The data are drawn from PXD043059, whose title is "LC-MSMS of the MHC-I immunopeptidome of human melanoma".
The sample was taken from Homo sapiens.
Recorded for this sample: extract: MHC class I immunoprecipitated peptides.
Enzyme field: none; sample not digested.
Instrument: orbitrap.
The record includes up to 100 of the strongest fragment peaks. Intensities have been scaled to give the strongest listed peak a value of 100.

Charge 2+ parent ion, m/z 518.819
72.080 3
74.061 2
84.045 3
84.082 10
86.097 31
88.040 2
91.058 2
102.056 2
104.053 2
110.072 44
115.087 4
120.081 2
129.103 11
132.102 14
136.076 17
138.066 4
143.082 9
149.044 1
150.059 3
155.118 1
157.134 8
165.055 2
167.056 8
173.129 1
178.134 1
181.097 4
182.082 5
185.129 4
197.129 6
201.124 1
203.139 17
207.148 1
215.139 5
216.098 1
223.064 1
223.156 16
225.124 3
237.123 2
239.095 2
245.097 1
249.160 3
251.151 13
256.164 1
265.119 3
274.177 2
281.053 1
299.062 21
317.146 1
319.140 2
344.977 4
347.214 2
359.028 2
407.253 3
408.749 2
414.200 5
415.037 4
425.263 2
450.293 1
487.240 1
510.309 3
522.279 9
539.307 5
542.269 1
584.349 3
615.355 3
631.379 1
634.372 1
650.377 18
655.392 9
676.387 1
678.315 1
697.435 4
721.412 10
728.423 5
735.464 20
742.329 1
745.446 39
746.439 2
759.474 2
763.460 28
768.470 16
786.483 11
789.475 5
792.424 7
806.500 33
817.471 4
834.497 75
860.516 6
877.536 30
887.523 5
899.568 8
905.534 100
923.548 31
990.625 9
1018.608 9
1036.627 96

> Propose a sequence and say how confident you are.
HIRDKLAAI
ID confidence: firm, 99%

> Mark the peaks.
84.082 immonium K-17 | 86.097 immonium L/I | 88.040 immonium D | 110.072 immonium H | 115.087 int. AA-28 | 132.102 y1 | 143.082 int. AA | 185.129 y2-18 | 203.139 y2 | 223.156 a2 | 251.151 b2 | 256.164 y3-18 | 274.177 y3 | 407.253 b3 | 408.749 b7-18^2 | 450.293 y8^2 | 510.309 p-17^2 | 522.279 b4 | 650.377 b5 | 735.464 a6 | 745.446 b6-18 | 746.439 b6-17 | 763.460 b6 | 768.470 y7-18 | 786.483 y7 | 806.500 a7 | 817.471 b7-17 | 834.497 b7 | 877.536 a8 | 887.523 b8-18 | 899.568 y8 | 905.534 b8 | 1036.627 p

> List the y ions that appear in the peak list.
y1, y2, y3, y7 and y8.

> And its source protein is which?
CCR4-NOT transcription complex subunit 2 (CNOT2, Q9NZN8), residues 426 to 434.

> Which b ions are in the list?
b2, b3, b4, b5, b6, b7 and b8.

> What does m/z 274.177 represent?
m/z 274.177 represents y3, namely the last 3 residues (AAI), charge 1+.